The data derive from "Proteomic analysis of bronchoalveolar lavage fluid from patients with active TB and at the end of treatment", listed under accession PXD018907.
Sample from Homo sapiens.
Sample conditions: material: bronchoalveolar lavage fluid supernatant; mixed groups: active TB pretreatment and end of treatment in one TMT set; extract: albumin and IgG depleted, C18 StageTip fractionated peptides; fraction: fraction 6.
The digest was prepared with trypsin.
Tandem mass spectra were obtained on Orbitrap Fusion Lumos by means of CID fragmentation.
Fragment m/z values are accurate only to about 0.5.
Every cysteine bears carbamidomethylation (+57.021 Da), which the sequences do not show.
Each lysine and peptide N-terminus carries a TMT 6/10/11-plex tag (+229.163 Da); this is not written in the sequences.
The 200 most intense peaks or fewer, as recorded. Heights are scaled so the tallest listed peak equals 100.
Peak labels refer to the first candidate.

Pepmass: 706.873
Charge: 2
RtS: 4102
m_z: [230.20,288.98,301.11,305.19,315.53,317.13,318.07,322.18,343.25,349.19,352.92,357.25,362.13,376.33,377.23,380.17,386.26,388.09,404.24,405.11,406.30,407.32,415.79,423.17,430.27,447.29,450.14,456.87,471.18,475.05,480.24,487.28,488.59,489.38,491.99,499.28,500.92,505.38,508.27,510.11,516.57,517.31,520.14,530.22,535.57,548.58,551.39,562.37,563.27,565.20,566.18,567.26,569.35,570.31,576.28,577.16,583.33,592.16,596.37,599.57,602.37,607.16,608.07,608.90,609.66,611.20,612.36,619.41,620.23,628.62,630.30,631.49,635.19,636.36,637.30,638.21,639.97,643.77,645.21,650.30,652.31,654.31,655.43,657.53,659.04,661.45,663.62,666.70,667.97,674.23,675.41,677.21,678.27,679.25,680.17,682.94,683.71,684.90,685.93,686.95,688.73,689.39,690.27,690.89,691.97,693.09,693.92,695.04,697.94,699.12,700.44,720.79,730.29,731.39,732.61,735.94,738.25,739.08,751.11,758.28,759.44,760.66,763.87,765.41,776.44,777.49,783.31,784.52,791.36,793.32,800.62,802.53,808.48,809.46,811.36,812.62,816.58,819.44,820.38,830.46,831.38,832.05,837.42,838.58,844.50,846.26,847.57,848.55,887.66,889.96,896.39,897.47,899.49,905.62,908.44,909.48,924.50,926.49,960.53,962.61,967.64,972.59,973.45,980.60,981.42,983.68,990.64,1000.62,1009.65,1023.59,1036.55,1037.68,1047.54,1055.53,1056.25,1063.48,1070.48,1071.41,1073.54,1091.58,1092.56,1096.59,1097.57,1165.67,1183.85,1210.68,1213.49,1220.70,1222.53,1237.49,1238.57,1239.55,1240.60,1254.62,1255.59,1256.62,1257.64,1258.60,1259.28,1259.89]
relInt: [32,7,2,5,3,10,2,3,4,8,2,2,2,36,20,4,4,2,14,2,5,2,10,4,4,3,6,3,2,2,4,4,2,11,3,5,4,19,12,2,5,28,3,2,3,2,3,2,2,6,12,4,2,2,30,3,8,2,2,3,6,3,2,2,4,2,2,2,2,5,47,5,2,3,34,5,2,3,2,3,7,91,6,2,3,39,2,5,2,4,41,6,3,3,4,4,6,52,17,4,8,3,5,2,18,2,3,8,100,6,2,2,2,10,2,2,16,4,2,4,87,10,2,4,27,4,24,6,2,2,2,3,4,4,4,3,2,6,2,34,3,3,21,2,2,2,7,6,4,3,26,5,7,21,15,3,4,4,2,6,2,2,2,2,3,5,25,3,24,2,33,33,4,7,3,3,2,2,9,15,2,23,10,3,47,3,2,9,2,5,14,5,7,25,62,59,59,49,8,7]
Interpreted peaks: 305.19 (y2-NH3) | 317.13 (b1) | 322.18 (y2) | 376.33 (a2) | 386.26 (b2-H2O) | 404.24 (b2) | 405.11 (b2 M+1) | 423.17 (y3) | 489.38 (a3) | 499.28 (b3-H2O) | 505.38 (y8^2) | 517.31 (b3) | 566.18 (y4-NH3) | 567.26 (y4-NH3 M+1) | 583.33 (y4) | 602.37 (a4) | 612.36 (b4-H2O) | 630.30 (b4) | 631.49 (b4 M+1) | 637.30 (y5-NH3) | 638.21 (y5-NH3 M+1) | 654.31 (y5) | 655.43 (y5 M+1) | 697.94 (parent-H2O^2) | 759.44 (b5) | 783.31 (y6) | 830.46 (b6) | 831.38 (b6 M+1) | 896.39 (y7) | 897.47 (y7 M+1) | 990.64 (b7) | 1009.65 (y8) | 1073.54 (b8-H2O) | 1091.58 (b8) | 1092.56 (b8 M+1) | 1096.59 (y9) | 1097.57 (y9 M+1) | 1220.70 (b9-H2O) | 1238.57 (b9) | 1239.55 (b9 M+1)
Proposed peptides: {"SSLLEACTFR": "secure"}
Modified residues: only the fixed ones | Formula: C58[13C]4H102N15[15N]O19S | Calculated monoisotopic mass: 1411.7332 Da | Explained intensity: 39% | Cleavages seen: 9 of 9 | Precursor neutral mass: 1411.731 Da | Order not shown by the fragments: none